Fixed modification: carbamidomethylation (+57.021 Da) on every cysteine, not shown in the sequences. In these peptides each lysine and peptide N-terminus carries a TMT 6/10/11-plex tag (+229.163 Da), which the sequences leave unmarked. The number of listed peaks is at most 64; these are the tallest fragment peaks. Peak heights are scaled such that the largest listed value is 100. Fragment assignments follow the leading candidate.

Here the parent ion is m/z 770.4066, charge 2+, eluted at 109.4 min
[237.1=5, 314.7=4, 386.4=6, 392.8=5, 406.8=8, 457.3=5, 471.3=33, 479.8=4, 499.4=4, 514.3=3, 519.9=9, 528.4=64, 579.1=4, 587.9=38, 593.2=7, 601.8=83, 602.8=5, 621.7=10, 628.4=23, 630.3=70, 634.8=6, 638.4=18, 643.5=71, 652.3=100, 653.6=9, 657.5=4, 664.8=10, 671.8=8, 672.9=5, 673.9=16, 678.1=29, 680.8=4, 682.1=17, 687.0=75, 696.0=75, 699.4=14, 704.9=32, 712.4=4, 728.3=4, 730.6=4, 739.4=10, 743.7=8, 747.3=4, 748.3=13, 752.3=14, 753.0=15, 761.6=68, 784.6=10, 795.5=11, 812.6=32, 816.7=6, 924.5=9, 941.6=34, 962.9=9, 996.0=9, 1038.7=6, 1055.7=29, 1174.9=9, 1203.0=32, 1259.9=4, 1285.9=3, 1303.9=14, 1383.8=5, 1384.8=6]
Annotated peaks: 237.1 y2, 728.3 y6, 386.4 b1, 499.4 b2, 628.4 b3, 699.4 b4, 812.6 b5, 941.6 b6, 1055.7 b7, 528.4 b7(2+), 1203.0 b8, 1303.9 b9, 696.0 b10(2+), 795.5 b5-17, 924.5 b6-17, 1038.7 b7-17, 1285.9 b9-18, 784.6 a5, 471.3 a2 or b6(2+), 761.6 precursor-18(2+)
Shortlist:
* RIEAIENFTSM, 99%
Mods: only the fixed ones; Calculated mass: 1538.7966 Da; Error: +1.3 ppm; Explained intensity: 38%; Bonds covered: 10 of 10; Observed mass: 1538.799 Da; Termini: one end was not made by the enzyme; Residues whose order the peaks leave open: none

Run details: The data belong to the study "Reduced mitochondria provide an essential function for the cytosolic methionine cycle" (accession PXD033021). This sample is of Paratrimastix pyriformis origin. Experimental condition: material: cells; tmt channels: differential centrifugation subcellular fractions (LOPIT). Peptides were produced with trypsin as the protease. Spectra were recorded on Orbitrap Fusion using CID fragmentation. Fragments were measured at unit resolution, so match them within 0.5 m/z.